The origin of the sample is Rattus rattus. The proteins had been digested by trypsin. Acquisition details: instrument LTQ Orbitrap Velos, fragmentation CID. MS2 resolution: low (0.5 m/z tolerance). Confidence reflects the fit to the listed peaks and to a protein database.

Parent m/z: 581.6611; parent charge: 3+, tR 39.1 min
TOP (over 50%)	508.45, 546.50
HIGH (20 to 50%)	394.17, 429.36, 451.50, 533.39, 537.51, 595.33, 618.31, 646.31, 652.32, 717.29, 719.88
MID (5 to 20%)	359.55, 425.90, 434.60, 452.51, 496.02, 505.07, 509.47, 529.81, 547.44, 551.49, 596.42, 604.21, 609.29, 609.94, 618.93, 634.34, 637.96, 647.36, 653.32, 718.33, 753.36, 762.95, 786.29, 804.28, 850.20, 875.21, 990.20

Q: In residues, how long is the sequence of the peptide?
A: 12 residues.

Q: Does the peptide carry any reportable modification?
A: Yes. Modification list: an iTRAQ 8-plex tag on the N-terminus and an iTRAQ 8-plex tag on K12.

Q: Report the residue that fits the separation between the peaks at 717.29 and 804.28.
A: The gap equals 86.99 and corresponds to serine (S), which has a residue mass of 87.03.

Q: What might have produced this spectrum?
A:
  [iTRAQ8plex]-DILASADTGSGK[iTRAQ8plex] 0.99

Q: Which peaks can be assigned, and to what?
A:
  546.50 b8++
  508.45 y2
  652.32 y4
  595.33 y3
  717.29 b4
  646.31 b3
  429.36 b6-H2O++
  533.39 b2
  618.31 b10++ or a3
  609.29 b10-H2O++
  804.28 b5
  496.02 b7++
  634.34 y4-H2O
  637.96 b11-H2O++
  718.33 b4 isotope
  653.32 y4 isotope
  753.36 y5
  434.60 y6++
  509.47 y2 isotope
  596.42 y3 isotope
  647.36 b3 isotope

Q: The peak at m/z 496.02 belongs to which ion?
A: m/z 496.02 is due to b7++, that is, the first 7 residues (DILASAD), charge 2+.

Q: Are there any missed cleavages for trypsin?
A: No, none.

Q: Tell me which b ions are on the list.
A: b2, b3, b4, b5, b7 and b8.

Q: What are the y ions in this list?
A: y2, y3, y4, y5 and y6.